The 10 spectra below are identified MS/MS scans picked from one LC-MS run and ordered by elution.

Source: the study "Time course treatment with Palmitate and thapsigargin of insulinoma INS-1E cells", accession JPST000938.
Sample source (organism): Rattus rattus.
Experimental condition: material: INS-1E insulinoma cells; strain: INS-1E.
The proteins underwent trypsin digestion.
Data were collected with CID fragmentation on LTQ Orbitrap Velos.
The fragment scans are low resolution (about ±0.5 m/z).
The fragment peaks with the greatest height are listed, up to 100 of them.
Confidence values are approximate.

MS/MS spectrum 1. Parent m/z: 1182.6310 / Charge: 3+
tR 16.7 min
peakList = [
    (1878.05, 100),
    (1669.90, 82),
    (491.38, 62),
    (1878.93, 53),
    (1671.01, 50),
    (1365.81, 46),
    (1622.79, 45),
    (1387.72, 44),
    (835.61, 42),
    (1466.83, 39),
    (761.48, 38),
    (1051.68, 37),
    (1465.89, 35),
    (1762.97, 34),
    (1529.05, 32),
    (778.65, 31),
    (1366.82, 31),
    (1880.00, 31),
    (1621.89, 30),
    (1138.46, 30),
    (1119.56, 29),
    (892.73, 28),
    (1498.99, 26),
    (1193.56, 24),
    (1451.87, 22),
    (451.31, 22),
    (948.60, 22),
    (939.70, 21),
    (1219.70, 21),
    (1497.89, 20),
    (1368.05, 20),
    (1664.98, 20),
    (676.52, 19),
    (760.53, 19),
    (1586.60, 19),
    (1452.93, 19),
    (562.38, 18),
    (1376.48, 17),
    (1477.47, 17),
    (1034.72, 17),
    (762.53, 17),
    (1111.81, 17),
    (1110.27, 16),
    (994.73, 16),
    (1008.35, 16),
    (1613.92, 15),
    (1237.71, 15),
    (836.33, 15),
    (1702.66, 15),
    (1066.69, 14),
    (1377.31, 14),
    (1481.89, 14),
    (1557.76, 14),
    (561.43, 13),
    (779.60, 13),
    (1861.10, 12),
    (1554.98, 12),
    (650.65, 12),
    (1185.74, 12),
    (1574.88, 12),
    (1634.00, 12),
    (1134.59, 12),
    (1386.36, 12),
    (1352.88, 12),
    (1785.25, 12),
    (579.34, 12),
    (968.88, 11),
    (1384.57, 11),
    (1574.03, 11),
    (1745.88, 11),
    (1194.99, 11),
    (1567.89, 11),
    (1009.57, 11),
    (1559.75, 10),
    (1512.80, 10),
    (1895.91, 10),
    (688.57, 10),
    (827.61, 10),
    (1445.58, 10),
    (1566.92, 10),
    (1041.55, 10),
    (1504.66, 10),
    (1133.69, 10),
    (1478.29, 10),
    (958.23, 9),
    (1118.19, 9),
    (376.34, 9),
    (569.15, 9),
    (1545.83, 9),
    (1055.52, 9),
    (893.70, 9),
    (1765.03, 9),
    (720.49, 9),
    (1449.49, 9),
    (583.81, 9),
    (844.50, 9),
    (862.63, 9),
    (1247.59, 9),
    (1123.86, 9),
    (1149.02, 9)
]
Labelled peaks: {"451.31": "y1", "579.34": "y2", "778.65": "y4", "994.73": "y6", "1497.89": "y8", "1669.90": "y10", "835.61": "y10++", "892.73": "y11++", "376.34": "b1", "491.38": "b2", "562.38": "b3", "1051.68": "b5", "583.81": "b6++", "1237.71": "b7", "676.52": "b8++", "1465.89": "b9", "1634.00": "b11", "1762.97": "b12", "561.43": "y2-H2O", "760.53": "y4-H2O", "761.48": "y4-NH3", "1034.72": "b5-NH3", "1545.83": "b10-NH3", "762.53": "y4-NH3 M+1", "779.60": "y4 M+1", "1466.83": "b9 M+1", "1671.01": "y10 M+1"}
Best candidate: [iTRAQ8plex]-ADAGK[iTRAQ8plex]DANNPAENGDAK[iTRAQ8plex]TDQAQK[iTRAQ8plex]
Posterior probability: 99%

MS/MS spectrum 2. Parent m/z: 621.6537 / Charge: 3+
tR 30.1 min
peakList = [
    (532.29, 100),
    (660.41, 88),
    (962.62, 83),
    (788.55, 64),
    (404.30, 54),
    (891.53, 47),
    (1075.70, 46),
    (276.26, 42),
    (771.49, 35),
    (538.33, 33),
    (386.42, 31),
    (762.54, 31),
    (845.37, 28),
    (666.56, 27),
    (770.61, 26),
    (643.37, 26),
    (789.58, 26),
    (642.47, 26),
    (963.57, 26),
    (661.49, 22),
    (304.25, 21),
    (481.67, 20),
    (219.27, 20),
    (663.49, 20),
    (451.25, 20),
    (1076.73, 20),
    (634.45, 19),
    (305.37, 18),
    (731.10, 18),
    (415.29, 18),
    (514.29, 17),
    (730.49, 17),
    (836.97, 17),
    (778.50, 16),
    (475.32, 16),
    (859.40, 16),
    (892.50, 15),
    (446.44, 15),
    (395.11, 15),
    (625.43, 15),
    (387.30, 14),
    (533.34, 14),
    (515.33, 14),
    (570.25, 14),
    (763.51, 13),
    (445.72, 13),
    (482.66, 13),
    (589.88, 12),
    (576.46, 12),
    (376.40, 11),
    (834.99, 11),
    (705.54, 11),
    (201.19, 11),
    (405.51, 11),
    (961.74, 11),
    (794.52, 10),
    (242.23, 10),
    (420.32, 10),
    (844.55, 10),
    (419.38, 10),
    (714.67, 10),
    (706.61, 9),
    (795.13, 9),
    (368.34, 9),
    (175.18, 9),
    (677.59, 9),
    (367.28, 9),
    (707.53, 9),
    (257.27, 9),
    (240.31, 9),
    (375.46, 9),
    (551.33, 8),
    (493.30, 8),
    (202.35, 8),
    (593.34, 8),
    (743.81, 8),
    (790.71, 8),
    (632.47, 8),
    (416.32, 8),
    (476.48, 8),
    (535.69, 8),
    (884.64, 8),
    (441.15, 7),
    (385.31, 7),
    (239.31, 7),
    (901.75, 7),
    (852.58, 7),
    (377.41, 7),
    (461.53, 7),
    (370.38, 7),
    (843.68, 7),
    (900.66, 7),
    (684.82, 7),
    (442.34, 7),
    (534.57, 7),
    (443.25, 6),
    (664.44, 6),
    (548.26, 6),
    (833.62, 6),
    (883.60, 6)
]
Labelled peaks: {"175.18": "y1", "276.26": "y2", "404.30": "y3", "532.29": "y4", "660.41": "y5", "788.55": "y6", "551.33": "y9++", "419.38": "b1", "548.26": "b2", "663.49": "b3", "762.54": "b4", "891.53": "b5", "962.62": "b6", "1075.70": "b7", "538.33": "b7++", "666.56": "b9++", "730.49": "b10++", "794.52": "b11++", "642.47": "y5-H2O", "883.60": "y7-H2O", "884.64": "y7-NH3", "533.34": "y4 M+1", "661.49": "y5 M+1", "664.44": "b3 M+1", "763.51": "b4 M+1", "789.58": "y6 M+1", "892.50": "b5 M+1", "963.57": "b6 M+1", "1076.73": "b7 M+1"}
Best candidate: [iTRAQ8plex]-NEDVEALQQQQTR
Posterior probability: 99%

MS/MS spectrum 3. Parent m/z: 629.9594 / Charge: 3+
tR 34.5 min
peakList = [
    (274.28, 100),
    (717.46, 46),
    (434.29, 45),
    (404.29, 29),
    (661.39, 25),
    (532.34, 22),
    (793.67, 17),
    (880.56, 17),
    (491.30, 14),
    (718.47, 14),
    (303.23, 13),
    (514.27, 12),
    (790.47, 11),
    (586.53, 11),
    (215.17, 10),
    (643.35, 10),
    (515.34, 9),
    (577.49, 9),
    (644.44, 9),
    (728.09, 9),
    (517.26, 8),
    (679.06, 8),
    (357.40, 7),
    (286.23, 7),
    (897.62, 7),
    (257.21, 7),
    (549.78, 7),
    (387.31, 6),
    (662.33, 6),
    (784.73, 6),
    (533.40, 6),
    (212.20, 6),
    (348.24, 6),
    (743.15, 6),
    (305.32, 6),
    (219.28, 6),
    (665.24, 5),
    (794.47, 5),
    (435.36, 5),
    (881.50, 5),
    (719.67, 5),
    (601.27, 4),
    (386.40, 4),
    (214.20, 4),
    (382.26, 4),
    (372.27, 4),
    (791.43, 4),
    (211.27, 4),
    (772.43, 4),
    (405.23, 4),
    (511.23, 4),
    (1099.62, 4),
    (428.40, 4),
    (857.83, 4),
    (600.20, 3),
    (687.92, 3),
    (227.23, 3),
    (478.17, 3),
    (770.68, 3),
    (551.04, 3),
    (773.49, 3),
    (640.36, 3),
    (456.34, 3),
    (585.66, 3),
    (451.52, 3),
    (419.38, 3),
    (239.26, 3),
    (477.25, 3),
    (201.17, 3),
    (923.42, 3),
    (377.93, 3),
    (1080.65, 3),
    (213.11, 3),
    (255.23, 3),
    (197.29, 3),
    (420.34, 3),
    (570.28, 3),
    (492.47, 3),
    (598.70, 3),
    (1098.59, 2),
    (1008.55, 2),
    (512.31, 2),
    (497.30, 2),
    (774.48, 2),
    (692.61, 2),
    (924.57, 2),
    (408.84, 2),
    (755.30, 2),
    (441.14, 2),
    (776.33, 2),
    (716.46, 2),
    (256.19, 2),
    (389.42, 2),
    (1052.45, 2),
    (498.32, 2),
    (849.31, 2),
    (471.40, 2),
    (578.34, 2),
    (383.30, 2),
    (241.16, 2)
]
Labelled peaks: {"404.29": "y3", "661.39": "y5", "532.34": "b2", "1080.65": "b8", "643.35": "y5-H2O", "790.47": "y6-H2O", "405.23": "y3 M+1", "533.40": "b2 M+1", "662.33": "y5 M+1"}
Best candidate: [iTRAQ8plex]-QVDFGSAAFPC[Carbamidomethyl]QPC[Carbamidomethyl]
Posterior probability: 90%

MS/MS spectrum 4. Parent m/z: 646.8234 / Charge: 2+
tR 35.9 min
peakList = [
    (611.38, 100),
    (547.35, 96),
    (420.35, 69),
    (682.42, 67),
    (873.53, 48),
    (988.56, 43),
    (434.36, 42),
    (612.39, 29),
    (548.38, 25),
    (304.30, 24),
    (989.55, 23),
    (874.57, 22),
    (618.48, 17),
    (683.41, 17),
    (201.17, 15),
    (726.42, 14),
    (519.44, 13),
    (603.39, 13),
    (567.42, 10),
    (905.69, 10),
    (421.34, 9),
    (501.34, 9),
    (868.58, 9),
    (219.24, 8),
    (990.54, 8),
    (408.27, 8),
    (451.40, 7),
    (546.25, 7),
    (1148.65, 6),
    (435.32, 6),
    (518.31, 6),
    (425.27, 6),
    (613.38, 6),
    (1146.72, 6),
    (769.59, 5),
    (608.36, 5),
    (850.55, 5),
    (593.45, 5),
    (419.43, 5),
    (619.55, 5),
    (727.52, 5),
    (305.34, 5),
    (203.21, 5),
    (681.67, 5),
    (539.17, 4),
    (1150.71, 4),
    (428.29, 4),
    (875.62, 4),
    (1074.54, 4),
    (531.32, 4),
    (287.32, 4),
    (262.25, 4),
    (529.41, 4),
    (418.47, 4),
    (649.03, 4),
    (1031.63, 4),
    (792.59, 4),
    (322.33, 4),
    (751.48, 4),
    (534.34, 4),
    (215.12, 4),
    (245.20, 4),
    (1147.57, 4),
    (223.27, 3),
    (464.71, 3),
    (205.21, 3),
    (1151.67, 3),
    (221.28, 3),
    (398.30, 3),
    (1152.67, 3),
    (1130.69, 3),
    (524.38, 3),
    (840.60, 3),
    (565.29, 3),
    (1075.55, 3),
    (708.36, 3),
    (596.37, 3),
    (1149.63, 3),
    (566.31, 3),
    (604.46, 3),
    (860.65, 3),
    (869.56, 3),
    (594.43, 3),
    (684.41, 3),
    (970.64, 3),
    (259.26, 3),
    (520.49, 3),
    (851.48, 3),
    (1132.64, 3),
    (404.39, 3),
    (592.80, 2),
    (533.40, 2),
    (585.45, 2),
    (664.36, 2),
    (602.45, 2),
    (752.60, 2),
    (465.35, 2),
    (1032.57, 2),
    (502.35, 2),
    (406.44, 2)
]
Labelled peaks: {"262.25": "y2", "425.27": "y3", "524.38": "y4", "611.38": "y5", "726.42": "y6", "873.53": "y7", "420.35": "b1", "567.42": "b2", "682.42": "b3", "769.59": "b4", "868.58": "b5", "1031.63": "b6", "245.20": "y2-NH3", "408.27": "y3-NH3", "593.45": "y5-H2O", "664.36": "b3-H2O", "751.48": "b4-H2O", "850.55": "b5-H2O", "421.34": "b1 M+1", "612.39": "y5 M+1", "683.41": "b3 M+1", "727.52": "y6 M+1", "851.48": "b5-H2O M+1", "869.56": "b5 M+1", "874.57": "y7 M+1", "1032.57": "b6 M+1"}
Best candidate: [iTRAQ8plex]-DFDSVYSR
Posterior probability: 99%

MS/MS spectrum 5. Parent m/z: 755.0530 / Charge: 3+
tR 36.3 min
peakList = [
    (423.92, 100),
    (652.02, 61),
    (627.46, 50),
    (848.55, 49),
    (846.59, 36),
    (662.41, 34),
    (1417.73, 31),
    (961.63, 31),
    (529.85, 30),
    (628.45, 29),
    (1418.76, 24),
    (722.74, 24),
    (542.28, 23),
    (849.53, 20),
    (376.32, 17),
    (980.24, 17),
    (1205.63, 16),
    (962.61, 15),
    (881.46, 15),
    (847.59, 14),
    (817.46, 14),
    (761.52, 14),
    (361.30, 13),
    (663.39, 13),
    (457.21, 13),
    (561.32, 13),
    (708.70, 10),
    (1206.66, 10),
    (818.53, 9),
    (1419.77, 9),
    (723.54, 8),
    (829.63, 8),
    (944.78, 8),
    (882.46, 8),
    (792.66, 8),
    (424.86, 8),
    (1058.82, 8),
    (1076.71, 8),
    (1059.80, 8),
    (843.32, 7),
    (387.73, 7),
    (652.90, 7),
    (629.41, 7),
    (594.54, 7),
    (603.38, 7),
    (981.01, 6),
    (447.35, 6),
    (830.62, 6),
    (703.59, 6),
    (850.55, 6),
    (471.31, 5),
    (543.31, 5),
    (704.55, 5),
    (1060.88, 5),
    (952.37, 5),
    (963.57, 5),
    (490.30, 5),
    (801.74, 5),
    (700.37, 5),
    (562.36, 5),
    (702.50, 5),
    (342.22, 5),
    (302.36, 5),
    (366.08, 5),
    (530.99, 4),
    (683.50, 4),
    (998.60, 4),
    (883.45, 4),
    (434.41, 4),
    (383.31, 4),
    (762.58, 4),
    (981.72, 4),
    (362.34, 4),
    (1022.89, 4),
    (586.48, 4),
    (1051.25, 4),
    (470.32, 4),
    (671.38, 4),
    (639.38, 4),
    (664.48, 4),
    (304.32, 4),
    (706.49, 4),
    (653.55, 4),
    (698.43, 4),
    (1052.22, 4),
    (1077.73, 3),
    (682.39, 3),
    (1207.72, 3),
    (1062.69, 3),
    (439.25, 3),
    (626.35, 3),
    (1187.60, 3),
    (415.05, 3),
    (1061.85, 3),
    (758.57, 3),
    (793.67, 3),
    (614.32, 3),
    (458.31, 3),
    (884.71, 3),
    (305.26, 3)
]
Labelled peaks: {"361.30": "y3", "490.30": "y4", "561.32": "y5", "662.41": "y6", "761.52": "y7", "848.55": "y8", "961.63": "y9", "1076.71": "y10", "1205.63": "y11", "1417.73": "y13", "944.78": "y17++", "376.32": "b1", "447.35": "b2", "846.59": "b5", "423.92": "b5++", "652.02": "b9++", "708.70": "b10++", "586.48": "b3-NH3", "792.66": "b12-H2O++", "529.85": "b7++ or y10-H2O++", "362.34": "y3 M+1", "562.36": "y5 M+1", "663.39": "y6 M+1", "762.58": "y7 M+1", "847.59": "b5 M+1", "849.53": "y8 M+1", "962.61": "y9 M+1", "1077.73": "y10 M+1", "1206.66": "y11 M+1", "1418.76": "y13 M+1"}
Best candidate: [iTRAQ8plex]-AARQDPDEDISVTAESVR
Posterior probability: 99%

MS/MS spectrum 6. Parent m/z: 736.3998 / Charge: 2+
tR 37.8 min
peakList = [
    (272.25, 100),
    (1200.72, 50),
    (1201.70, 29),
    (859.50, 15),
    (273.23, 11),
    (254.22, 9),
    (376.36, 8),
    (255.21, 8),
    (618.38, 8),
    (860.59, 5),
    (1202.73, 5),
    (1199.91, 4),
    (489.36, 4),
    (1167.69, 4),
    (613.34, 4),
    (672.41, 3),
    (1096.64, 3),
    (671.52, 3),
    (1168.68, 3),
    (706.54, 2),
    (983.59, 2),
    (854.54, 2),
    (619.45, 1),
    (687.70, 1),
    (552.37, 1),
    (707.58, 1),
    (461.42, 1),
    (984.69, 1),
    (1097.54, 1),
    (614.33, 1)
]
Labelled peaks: {"272.25": "y2", "613.34": "y5", "854.54": "y7", "983.59": "y8", "1096.64": "y9", "376.36": "b1", "489.36": "b2", "618.38": "b3", "859.50": "b5", "1200.72": "b8", "254.22": "y2-H2O", "461.42": "a2", "614.33": "y5 M+1", "619.45": "b3 M+1", "860.59": "b5 M+1", "984.69": "y8 M+1", "1097.54": "y9 M+1", "1201.70": "b8 M+1"}
Best candidate: [iTRAQ8plex]-AIELQPEDPR
Posterior probability: 90%

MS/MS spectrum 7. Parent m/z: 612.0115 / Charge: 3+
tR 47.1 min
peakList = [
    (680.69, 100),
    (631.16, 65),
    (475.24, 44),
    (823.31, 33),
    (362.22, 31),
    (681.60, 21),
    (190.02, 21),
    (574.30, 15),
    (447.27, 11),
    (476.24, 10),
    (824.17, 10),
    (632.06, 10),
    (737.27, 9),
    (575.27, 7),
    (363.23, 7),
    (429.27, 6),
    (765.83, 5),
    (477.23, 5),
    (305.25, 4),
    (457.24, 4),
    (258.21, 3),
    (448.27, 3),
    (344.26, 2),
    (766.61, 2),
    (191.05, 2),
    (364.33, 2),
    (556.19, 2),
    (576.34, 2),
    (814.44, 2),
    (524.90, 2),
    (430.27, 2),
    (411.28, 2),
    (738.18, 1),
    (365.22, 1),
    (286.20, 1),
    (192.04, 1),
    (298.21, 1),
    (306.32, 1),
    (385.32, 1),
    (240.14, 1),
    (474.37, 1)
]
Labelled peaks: {"524.90": "y7++", "631.16": "y9++", "680.69": "y10++", "737.27": "y11++", "823.31": "y13++", "190.02": "b1", "305.25": "b2", "362.22": "b3", "475.24": "b4", "574.30": "b5", "457.24": "b4-H2O", "447.27": "a4", "363.23": "b3 M+1", "476.24": "b4 M+1", "575.27": "b5 M+1"}
Best candidate: [Acetyl]-M[Oxidation]DGIVPDIAVGTK[iTRAQ8plex]R
Posterior probability: 90%

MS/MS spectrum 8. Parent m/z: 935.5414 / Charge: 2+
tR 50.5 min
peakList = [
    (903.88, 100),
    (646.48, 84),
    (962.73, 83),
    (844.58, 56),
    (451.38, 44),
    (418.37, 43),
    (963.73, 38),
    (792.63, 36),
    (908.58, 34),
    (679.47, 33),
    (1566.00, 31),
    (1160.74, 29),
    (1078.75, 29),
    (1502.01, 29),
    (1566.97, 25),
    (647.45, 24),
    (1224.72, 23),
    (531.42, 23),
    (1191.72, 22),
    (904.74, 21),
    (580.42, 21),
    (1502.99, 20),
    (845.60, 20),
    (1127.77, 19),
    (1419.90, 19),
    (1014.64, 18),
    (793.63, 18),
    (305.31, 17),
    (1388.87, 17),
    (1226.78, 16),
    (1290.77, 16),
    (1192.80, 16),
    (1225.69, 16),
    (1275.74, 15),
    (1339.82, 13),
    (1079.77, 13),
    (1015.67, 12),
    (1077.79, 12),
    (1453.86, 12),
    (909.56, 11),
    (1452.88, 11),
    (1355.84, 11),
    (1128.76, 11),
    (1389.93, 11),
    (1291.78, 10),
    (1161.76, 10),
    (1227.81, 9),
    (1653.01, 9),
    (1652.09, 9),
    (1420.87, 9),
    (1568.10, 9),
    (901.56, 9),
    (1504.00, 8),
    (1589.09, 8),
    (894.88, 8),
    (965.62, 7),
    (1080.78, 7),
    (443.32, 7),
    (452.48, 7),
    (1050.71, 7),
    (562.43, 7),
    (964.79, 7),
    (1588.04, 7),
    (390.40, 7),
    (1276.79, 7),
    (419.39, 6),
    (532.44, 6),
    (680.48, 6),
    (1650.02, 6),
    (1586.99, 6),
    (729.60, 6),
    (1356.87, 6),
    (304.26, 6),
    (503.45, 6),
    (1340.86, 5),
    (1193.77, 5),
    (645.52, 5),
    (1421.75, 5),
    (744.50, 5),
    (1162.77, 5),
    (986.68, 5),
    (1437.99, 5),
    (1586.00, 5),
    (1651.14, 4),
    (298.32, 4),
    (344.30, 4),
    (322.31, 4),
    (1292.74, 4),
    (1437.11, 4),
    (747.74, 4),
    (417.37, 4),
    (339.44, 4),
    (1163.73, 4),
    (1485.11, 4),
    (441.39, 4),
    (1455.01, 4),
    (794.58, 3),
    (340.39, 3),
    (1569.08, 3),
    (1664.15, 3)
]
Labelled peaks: {"451.38": "y1", "580.42": "y2", "679.47": "y3", "792.63": "y4", "962.73": "y6", "1077.79": "y7", "1224.72": "y8", "1339.82": "y9", "1452.88": "y10", "418.37": "b1", "531.42": "b2", "646.48": "b3", "908.58": "b5", "965.62": "b6", "1078.75": "b7", "1191.72": "b8", "1290.77": "b9", "1419.90": "b10", "562.43": "y2-H2O", "390.40": "a1", "503.45": "a2", "1050.71": "a7", "419.39": "b1 M+1", "452.48": "y1 M+1", "532.44": "b2 M+1", "647.45": "b3 M+1", "680.48": "y3 M+1", "909.56": "b5 M+1", "963.73": "y6 M+1", "1079.77": "b7 M+1", "1192.80": "b8 M+1", "1225.69": "y8 M+1", "1291.78": "b9 M+1", "1340.86": "y9 M+1", "1420.87": "b10 M+1", "1453.86": "y10 M+1"}
Best candidate: [iTRAQ8plex]-LLDM[Oxidation]DGIIVEK[iTRAQ8plex]
Posterior probability: 99%

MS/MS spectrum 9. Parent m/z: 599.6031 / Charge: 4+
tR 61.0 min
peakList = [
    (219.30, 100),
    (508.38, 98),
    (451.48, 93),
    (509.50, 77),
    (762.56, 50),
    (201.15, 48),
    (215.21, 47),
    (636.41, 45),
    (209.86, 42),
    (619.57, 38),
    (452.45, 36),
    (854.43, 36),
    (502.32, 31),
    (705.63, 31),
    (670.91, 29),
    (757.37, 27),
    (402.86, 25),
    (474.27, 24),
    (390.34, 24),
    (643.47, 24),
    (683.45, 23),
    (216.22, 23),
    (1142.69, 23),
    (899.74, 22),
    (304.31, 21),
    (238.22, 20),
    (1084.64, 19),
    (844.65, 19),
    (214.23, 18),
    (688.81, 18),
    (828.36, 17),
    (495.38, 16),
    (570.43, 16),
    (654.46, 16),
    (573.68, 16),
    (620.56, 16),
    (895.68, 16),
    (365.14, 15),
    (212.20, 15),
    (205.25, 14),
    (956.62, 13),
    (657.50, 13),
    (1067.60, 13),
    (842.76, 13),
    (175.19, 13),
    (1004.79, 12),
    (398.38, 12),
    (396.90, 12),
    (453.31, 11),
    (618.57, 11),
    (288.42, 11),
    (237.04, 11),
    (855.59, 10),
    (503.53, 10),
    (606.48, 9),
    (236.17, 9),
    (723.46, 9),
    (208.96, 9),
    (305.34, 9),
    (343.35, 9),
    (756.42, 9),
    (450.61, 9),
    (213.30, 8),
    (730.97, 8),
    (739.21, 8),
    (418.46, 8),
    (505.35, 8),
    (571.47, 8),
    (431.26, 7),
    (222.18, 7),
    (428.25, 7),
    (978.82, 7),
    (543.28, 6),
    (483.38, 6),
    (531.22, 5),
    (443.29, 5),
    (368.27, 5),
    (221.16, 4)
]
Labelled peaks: {"451.48": "y1", "508.38": "y2", "636.41": "y3", "723.46": "y4", "739.21": "y11++", "895.68": "y14++", "418.46": "b1", "209.86": "b1++", "505.35": "b2", "606.48": "b3", "705.63": "b4", "730.97": "b11++", "390.34": "a1", "452.45": "y1 M+1"}
Best candidate: [iTRAQ8plex]-LSTVVDADEIIVLSQGK[iTRAQ8plex]
Posterior probability: 99%

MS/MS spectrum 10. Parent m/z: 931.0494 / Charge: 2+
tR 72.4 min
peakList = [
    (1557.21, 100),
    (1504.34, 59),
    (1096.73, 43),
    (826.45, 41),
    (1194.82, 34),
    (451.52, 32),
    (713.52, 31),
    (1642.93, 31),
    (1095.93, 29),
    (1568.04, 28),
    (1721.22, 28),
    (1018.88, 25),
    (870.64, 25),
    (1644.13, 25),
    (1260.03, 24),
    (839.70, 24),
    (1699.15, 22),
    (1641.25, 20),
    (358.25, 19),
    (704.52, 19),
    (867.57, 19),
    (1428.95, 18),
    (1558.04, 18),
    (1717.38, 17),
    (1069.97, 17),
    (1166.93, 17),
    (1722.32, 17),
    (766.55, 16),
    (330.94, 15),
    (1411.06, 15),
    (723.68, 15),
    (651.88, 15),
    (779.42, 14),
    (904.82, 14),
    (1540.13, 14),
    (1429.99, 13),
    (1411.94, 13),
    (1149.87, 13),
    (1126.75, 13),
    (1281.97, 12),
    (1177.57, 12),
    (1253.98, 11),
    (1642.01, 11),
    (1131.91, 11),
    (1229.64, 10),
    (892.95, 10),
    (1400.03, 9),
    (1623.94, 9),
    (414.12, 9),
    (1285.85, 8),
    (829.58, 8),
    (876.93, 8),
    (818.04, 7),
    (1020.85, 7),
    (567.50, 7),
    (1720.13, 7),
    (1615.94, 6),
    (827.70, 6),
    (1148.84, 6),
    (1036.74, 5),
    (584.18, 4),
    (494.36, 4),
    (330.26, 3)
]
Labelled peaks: {"451.52": "y1", "766.55": "y4", "1148.84": "y7", "1504.34": "y10", "358.25": "b3", "713.52": "b6", "826.45": "b7", "1095.93": "b9", "1194.82": "b10", "1281.97": "b11", "1411.06": "b12", "904.82": "y5-H2O", "1131.91": "y7-NH3", "567.50": "b5-NH3", "330.26": "a3", "1411.94": "b12 M+1"}
Best candidate: [Acetyl]-SDILLELLRVSEK[iTRAQ8plex]
Posterior probability: 99%